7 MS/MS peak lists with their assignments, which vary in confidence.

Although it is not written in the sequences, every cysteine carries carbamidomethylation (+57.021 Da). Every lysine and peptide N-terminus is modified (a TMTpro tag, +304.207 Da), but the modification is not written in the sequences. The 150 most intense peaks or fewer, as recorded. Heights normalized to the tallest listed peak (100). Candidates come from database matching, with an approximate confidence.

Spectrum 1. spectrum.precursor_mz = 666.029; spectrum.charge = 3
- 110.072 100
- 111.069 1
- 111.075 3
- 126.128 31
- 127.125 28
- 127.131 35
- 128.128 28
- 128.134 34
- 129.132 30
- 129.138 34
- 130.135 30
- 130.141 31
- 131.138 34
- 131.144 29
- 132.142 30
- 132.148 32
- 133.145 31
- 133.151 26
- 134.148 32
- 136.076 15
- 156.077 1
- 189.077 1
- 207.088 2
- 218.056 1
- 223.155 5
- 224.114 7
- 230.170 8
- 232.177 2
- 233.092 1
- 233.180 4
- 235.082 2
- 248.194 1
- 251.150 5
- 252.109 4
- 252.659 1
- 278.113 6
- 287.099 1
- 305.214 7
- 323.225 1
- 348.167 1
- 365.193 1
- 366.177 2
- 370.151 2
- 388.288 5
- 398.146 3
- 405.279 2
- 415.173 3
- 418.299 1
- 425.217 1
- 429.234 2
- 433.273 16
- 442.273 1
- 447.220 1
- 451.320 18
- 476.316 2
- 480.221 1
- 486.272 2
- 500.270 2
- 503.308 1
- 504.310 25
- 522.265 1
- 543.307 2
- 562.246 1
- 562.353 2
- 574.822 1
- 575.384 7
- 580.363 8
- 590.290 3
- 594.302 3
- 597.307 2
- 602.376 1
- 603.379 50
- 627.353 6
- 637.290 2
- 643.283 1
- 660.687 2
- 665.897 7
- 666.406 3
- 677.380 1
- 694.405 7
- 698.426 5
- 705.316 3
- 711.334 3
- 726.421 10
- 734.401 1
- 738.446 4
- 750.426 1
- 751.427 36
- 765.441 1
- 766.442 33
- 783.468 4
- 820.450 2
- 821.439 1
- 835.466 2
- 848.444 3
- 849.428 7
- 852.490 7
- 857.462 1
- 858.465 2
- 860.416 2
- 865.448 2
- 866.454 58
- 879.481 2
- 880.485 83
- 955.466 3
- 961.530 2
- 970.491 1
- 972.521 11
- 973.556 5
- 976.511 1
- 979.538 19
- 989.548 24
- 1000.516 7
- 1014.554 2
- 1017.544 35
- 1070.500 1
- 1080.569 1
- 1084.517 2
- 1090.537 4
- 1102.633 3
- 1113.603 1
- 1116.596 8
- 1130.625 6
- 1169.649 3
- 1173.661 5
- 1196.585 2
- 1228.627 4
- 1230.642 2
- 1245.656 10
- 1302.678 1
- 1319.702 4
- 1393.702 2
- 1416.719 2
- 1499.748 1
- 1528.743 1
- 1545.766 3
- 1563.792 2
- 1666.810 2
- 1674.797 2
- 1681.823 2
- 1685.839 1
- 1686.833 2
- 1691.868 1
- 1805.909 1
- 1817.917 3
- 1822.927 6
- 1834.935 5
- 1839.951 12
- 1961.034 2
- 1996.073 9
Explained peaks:
  451.32 y1 +K
  580.36 y2 +E
  694.41 y3 +N
  751.43 y4 +G
  866.45 y5 +N[Deamidated]
  979.54 y6 +L
  1116.60 y7 +H
  1230.64 y8 +N
  1393.70 y9 +Y
  433.27 b1 +Q
  504.31 b2 +A
  603.38 b3 +V
  766.44 b4 +Y
  880.49 b5 +N
  1017.54 b6 +H
  1130.63 b7 +L
  1245.66 b8 +N[Deamidated]
  1302.68 b9 +G
  1416.72 b10 +N
  1545.77 b11 +E
  562.35 y2-H2O
  677.38 y3-NH3
  734.40 y4-NH3
  848.44 y5-H2O
  849.43 y5-NH3
  425.22 y5-NH3^2
  961.53 y6-H2O
  1000.52 b6-NH3
  500.27 b6-H2O^2
  1113.60 b7-NH3
  1228.63 b8-NH3
  1528.74 b11-NH3
  405.28 a1
  476.32 a2
  575.38 a3
  738.45 a4
  852.49 a5
  989.55 a6
  1102.63 a7
  1996.07 p
  223.16 HL-CO internal
  224.11 NH-CO internal
  251.15 HL internal
  252.11 NH internal
  278.11 YN internal
  287.10 N[Deamidated]GN internal
  365.19 NHL internal
  366.18 HLN[Deamidated] internal
  415.17 YNH internal
  480.22 NHLN[Deamidated] internal
  110.07 immonium H
  136.08 immonium Y
  305.21 cleaved tag
  126.13 reporter
  127.13 reporter
  127.13 reporter
  128.13 reporter
  128.13 reporter
  129.13 reporter
  129.14 reporter
  130.14 reporter
  130.14 reporter
  131.14 reporter
  131.14 reporter
  132.14 reporter
  132.15 reporter
  133.15 reporter
  133.15 reporter
  134.15 reporter
  111.08 immonium H+i
Putative peptide: QAVYNHLN[Deamidated]GNEK
Chance of being right: 99%
Modified residues: deamidation on N8
Chemical formula: C75[13C]14H140N20[15N]4O27
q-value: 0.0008
Taxon: Python bivittatus

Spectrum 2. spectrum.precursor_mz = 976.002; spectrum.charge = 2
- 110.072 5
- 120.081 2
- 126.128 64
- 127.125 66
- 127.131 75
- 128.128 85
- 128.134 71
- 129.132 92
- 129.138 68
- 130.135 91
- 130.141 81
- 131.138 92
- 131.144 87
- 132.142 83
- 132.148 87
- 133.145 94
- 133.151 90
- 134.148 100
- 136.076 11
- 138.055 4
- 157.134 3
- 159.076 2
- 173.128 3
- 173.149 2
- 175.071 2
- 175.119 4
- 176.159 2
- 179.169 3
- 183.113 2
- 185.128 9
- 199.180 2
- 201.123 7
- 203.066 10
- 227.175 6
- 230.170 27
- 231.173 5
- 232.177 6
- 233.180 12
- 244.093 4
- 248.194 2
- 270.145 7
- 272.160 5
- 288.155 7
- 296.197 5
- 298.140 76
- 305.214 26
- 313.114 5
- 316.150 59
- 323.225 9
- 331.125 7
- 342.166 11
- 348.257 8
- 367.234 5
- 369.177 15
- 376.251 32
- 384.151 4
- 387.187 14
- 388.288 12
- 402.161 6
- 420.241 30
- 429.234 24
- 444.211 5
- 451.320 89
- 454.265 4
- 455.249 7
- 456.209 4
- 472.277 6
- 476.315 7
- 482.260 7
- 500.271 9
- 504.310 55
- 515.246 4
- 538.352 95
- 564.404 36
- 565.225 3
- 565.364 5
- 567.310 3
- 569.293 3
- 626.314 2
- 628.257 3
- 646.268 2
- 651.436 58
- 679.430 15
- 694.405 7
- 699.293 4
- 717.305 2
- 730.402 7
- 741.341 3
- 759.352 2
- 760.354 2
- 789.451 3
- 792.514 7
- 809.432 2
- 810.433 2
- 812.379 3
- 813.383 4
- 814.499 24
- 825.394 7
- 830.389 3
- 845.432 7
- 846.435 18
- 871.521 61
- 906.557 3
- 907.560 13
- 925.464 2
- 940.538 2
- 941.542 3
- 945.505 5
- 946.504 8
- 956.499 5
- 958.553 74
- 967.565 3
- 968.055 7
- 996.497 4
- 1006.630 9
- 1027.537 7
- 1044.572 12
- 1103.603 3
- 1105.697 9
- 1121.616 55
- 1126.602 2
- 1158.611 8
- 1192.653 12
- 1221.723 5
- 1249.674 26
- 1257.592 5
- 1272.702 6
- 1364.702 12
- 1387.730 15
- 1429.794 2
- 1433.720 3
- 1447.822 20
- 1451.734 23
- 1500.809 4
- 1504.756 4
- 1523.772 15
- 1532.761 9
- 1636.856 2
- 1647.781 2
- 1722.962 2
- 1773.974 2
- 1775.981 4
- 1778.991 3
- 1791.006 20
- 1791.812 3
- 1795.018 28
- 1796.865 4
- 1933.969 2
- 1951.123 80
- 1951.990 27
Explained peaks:
  451.32 y1 +K
  565.36 y2 +N
  694.41 y3 +E
  809.43 y4 +D
  956.50 y5 +F
  1027.54 y6 +A
  1126.60 y7 +V
  420.24 b1 +N[Deamidated]
  567.31 b2 +F
  825.39 b4 +EE
  1257.59 b8
  120.08 immonium F
  305.21 cleaved tag
  126.13 reporter
  127.13 reporter
  127.13 reporter
  128.13 reporter
  128.13 reporter
  129.13 reporter
  129.14 reporter
  130.14 reporter
  130.14 reporter
  131.14 reporter
  131.14 reporter
  132.14 reporter
  132.15 reporter
  133.15 reporter
  133.15 reporter
  134.15 reporter
Putative peptide: N[Deamidated]FEEVAFDENK
Chance of being right: 60%

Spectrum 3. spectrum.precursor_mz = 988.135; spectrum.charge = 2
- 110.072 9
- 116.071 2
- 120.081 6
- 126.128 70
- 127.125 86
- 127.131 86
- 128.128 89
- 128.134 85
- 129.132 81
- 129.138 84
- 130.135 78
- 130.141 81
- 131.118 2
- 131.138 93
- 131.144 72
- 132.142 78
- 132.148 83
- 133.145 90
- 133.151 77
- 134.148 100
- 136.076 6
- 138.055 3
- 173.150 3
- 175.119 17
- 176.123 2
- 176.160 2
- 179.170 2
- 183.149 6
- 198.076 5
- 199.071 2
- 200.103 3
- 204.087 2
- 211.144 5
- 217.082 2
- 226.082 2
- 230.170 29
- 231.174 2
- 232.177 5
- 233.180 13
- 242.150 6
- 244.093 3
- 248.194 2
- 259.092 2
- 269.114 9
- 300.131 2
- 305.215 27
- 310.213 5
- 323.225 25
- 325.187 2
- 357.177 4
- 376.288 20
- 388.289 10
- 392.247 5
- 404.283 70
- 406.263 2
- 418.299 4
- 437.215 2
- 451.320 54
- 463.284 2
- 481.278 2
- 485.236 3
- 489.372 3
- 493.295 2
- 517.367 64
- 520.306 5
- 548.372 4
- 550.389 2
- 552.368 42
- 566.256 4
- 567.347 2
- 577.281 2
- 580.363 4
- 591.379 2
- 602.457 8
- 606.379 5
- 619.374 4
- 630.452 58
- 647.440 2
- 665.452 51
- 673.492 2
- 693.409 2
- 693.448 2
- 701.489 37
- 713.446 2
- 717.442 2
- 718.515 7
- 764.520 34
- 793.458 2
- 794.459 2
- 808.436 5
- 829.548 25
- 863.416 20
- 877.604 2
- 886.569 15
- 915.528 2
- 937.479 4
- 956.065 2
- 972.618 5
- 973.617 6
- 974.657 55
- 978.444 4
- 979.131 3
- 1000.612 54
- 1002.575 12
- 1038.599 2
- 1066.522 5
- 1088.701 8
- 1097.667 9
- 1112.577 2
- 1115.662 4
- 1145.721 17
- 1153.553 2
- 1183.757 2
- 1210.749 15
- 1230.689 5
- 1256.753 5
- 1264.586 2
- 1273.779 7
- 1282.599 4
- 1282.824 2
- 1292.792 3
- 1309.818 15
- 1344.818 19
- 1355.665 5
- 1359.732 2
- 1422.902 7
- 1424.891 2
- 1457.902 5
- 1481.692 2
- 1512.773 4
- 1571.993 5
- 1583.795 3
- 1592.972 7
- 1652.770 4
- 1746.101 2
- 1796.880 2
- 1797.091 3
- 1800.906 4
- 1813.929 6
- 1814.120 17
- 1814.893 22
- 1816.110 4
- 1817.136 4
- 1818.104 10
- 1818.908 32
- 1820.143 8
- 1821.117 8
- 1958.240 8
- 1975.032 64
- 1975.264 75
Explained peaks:
  451.32 y1 +K
  552.37 y2 +T
  665.45 y3 +L
  764.52 y4 +V
  877.60 y5 +I
  974.66 y6 +P
  1088.70 y7 +N
  1145.72 y8 +G
  1273.78 y9 +Q
  1344.82 y10 +A
  1457.90 y11 +I
  404.28 b1 +V
  517.37 b2 +L
  630.45 b3 +I
  701.49 b4 +A
  829.55 b5 +Q
  886.57 b6 +G
  1000.61 b7 +N
  1097.67 b8 +P
  1210.75 b9 +I
  1309.82 b10 +V
  1422.90 b11 +L
  647.44 y3-H2O
  1256.75 y9-NH3
  1292.79 b10-NH3
  376.29 a1
  489.37 a2
  602.46 a3
  673.49 a4
  972.62 a7
  183.15 PI-CO internal
  200.10 AQ internal
  211.14 PI internal
  300.13 QGN internal
  310.21 PIV internal
  325.19 NPI internal
  305.22 cleaved tag
  126.13 reporter
  127.13 reporter
  127.13 reporter
  128.13 reporter
  128.13 reporter
  129.13 reporter
  129.14 reporter
  130.14 reporter
  130.14 reporter
  131.14 reporter
  131.14 reporter
  132.14 reporter
  132.15 reporter
  133.15 reporter
  133.15 reporter
  134.15 reporter
  973.62 a7+i
Putative peptide: VLIAQGNPIVLTK as its M+1 isotope
Chance of being right: 99%
Modified residues: only the fixed ones
Chemical formula: C79[13C]14H162N18[15N]4O23
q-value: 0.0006
Taxon: Python bivittatus

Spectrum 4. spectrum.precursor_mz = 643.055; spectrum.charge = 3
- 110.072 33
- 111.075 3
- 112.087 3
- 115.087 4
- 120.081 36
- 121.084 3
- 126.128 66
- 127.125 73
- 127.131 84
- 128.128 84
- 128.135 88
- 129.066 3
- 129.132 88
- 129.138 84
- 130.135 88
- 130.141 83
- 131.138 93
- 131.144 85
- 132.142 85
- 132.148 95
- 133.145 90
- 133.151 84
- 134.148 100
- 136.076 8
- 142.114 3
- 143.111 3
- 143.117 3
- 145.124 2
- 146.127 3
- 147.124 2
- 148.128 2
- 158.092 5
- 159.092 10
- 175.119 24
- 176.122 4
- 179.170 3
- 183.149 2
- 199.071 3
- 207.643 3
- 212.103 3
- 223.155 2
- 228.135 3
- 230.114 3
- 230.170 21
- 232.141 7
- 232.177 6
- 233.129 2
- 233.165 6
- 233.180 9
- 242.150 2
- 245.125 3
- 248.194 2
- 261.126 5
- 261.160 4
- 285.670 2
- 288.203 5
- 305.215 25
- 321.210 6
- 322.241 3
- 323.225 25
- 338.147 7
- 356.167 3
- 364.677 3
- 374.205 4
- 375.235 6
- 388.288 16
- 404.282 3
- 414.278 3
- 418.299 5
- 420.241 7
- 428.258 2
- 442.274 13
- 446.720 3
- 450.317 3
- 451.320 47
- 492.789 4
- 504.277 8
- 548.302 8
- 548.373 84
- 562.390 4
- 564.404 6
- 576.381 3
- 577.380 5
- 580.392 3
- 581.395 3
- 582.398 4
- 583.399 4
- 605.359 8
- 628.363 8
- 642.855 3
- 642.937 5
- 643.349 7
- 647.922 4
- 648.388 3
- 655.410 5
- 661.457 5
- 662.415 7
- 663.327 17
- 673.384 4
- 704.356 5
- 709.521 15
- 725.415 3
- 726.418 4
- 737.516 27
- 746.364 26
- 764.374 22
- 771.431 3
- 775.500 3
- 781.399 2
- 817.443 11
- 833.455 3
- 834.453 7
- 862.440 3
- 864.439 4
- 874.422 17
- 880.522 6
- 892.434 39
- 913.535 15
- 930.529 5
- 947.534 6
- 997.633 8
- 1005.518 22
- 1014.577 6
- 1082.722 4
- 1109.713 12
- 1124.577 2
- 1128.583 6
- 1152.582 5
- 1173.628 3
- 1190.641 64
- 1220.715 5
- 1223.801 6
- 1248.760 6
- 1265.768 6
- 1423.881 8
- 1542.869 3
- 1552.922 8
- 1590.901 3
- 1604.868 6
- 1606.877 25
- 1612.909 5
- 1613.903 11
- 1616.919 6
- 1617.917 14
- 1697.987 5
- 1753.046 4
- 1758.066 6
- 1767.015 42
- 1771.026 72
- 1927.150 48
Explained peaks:
  175.12 y1 +R
  375.24 y3 +LS
  504.28 y4 +E
  704.36 y6 +AE
  817.44 y7 +L
  930.53 y8 +I
  1190.64 y10 +PY
  737.52 b1 +K
  997.63 b3 +PY
  1223.80 b5 +IL
  647.92 b6^2 +A
  1423.88 b7 +E
  1552.92 b8 +E
  1753.05 b10 +LS
  158.09 y1-NH3
  245.13 y2-NH3
  709.52 a1
  1927.15 p
  112.09 immonium R-NH3
  136.08 immonium Y
  305.22 cleaved tag
  126.13 reporter
  127.13 reporter
  127.13 reporter
  128.13 reporter
  128.14 reporter
  129.13 reporter
  129.14 reporter
  130.14 reporter
  130.14 reporter
  131.14 reporter
  131.14 reporter
  132.14 reporter
  132.15 reporter
  133.15 reporter
  133.15 reporter
  134.15 reporter
  176.12 y1+i
Putative peptide: KPYILAEELSR
Chance of being right: 99%
Modified residues: only the fixed ones
Chemical formula: C76[13C]14H149N17[15N]4O24
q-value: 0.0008
Taxon: Python bivittatus

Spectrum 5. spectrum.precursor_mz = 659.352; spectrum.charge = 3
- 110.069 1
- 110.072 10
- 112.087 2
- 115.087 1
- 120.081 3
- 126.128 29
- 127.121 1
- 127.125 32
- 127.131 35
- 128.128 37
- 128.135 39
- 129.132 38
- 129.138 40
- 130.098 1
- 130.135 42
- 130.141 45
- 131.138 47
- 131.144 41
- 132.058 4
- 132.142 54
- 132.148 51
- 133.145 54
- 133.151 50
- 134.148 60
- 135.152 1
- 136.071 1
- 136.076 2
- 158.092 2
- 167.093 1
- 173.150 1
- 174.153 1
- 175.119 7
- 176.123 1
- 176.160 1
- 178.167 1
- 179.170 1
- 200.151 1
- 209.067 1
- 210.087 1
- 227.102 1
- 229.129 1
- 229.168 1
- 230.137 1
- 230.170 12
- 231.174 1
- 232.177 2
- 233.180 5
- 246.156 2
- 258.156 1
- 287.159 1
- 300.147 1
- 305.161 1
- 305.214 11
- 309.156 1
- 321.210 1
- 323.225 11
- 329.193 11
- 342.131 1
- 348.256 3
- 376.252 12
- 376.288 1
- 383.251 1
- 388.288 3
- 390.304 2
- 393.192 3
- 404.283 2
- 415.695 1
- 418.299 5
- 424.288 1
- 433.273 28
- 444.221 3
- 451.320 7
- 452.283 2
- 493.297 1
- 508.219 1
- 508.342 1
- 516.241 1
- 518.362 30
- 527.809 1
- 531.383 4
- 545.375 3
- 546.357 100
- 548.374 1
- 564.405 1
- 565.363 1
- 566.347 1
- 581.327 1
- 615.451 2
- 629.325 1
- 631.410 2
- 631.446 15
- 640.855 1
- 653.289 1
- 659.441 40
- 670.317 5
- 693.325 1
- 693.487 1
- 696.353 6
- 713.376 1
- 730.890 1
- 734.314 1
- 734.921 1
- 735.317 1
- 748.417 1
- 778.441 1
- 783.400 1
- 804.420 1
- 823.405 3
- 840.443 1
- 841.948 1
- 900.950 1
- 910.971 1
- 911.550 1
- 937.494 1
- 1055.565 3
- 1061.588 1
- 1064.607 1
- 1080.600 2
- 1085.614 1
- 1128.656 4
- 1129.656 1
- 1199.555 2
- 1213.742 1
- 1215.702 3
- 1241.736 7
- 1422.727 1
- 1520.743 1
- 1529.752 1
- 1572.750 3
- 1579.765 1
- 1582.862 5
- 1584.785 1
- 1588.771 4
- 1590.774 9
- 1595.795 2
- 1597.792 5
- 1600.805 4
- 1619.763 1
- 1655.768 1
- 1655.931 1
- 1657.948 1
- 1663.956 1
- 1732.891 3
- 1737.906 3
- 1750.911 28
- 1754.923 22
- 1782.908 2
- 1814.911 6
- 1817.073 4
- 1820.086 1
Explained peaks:
  175.12 y1 +R
  246.16 y2 +A
  393.19 y3 +M[Oxidation]
  508.22 y4 +D
  734.31 y6 +PE
  452.28 b1 +F
  581.33 b2 +E
  696.35 b3 +D
  1128.66 b4 +K
  1241.74 b5 +L
  1582.86 b8 +PED
  158.09 y1-NH3
  229.13 y2-NH3
  329.19 y3-CH4SO
  444.22 y4-CH4SO
  670.32 y6-CH4SO
  783.40 y7-CH4SO
  1215.70 y8-CH4SO
  424.29 a1
  1213.74 a5
  112.09 immonium R-NH3
  120.08 immonium F
  305.21 cleaved tag
  126.13 reporter
  127.12 reporter
  127.13 reporter
  127.13 reporter
  128.13 reporter
  128.14 reporter
  129.13 reporter
  129.14 reporter
  130.14 reporter
  130.14 reporter
  131.14 reporter
  131.14 reporter
  132.14 reporter
  132.15 reporter
  133.15 reporter
  133.15 reporter
  134.15 reporter
  135.15 reporter
  176.12 y1+i
  735.32 y6+i
  1129.66 b4+i
Putative peptide: FEDKLPEDM[Oxidation]AR as its M+1 isotope
Chance of being right: 80%

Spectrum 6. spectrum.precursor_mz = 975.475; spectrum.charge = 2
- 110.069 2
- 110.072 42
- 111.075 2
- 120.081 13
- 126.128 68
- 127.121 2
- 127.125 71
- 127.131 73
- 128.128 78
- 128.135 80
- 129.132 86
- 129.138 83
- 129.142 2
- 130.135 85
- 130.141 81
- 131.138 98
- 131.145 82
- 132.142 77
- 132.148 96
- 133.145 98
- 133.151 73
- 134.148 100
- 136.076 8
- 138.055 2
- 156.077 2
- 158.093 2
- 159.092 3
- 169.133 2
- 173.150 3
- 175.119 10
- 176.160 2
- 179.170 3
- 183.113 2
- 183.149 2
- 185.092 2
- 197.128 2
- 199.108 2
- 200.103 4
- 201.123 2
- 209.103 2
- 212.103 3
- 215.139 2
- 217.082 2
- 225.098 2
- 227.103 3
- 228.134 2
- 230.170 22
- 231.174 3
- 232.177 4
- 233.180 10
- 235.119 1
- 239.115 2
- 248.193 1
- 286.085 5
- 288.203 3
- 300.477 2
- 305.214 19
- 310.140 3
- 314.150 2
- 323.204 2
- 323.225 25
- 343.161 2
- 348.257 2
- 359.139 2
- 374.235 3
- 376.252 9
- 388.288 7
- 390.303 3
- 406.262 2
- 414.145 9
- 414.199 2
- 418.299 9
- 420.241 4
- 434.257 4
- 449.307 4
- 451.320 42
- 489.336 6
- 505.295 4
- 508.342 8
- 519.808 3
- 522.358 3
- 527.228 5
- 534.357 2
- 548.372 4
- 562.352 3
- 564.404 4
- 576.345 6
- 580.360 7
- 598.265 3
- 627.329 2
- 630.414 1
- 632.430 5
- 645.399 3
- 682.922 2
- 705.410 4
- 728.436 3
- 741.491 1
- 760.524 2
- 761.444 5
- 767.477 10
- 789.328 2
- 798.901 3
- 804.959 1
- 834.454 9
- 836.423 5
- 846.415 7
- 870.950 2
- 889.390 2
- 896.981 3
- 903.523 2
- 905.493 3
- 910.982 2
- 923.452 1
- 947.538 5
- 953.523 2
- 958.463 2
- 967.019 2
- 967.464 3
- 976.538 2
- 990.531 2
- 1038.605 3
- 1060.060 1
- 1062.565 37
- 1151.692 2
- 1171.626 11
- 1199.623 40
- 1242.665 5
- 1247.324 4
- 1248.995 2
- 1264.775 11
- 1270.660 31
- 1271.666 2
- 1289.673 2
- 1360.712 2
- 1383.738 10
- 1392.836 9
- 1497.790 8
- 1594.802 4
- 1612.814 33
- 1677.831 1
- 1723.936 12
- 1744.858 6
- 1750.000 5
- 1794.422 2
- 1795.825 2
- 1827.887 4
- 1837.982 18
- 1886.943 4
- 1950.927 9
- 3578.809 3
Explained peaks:
  376.25 b1 +A
  489.34 b2 +I
  705.41 b4 +SE
  834.45 b5 +E
  947.54 b6 +L
  1062.57 b7 +D
  1199.62 b8 +H
  1270.66 b9 +A
  1383.74 b10 +L
  1497.79 b11 +N
  1612.81 b12 +D
  1594.80 b12-H2O
  1827.89 b14-NH3
  348.26 a1
  548.37 a3
  1171.63 a8
  1242.67 a9
  343.16 LND internal
  414.20 ALND internal
  110.07 immonium H
  305.21 cleaved tag
  126.13 reporter
  127.12 reporter
  127.13 reporter
  127.13 reporter
  128.13 reporter
  128.14 reporter
  129.13 reporter
  129.14 reporter
  129.14 reporter
  130.14 reporter
  130.14 reporter
  131.14 reporter
  131.15 reporter
  132.14 reporter
  132.15 reporter
  133.15 reporter
  133.15 reporter
  134.15 reporter
  111.08 immonium H+i
  1271.67 b9+i
Putative peptide: AISEELDHALNDMTS
Chance of being right: 99%
Modified residues: only the fixed ones
Chemical formula: C75[13C]7H133N19[15N]2O31S
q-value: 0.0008

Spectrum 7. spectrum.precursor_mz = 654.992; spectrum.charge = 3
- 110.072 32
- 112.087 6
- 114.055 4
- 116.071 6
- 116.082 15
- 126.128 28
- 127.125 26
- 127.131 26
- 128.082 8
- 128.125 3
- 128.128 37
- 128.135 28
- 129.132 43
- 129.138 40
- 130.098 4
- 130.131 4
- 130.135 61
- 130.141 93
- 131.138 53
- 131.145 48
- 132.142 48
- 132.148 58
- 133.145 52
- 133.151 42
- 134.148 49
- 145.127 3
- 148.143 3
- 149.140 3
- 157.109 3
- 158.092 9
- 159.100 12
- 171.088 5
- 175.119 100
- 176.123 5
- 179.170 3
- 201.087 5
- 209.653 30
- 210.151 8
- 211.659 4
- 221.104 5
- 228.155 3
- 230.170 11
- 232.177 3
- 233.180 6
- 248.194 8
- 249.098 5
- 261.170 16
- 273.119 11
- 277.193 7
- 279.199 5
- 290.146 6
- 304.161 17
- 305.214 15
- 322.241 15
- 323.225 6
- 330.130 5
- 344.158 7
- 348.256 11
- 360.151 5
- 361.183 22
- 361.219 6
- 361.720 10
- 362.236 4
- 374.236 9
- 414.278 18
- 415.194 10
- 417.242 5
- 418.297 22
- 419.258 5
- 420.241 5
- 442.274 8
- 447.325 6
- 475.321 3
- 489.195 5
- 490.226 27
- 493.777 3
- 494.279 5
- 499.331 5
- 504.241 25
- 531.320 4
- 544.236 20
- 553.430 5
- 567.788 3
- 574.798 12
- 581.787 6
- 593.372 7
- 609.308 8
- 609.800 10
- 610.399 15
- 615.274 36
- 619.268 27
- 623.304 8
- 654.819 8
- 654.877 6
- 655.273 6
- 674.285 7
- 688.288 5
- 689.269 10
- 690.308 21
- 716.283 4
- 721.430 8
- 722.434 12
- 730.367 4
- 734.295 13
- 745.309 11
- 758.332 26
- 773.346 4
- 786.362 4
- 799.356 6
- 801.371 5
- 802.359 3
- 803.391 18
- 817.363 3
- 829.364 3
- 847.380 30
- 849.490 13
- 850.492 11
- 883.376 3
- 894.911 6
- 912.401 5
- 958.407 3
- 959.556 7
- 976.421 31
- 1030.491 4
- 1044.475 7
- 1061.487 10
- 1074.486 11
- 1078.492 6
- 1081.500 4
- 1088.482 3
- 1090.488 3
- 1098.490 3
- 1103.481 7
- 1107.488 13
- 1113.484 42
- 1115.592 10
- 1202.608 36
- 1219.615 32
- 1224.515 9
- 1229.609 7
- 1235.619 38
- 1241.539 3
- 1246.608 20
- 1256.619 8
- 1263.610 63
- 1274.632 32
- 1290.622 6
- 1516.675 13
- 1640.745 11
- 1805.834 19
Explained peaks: no ion series assigned
Putative peptide: no confident match

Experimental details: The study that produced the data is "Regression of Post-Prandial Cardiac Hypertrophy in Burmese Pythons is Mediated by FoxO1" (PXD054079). Sample: Python bivittatus. Digestion enzyme: trypsin. Instrument used: Q Exactive HF-X. The peak lists were processed by MaxQuant, which moves fragments of known charge to their 1+ m/z.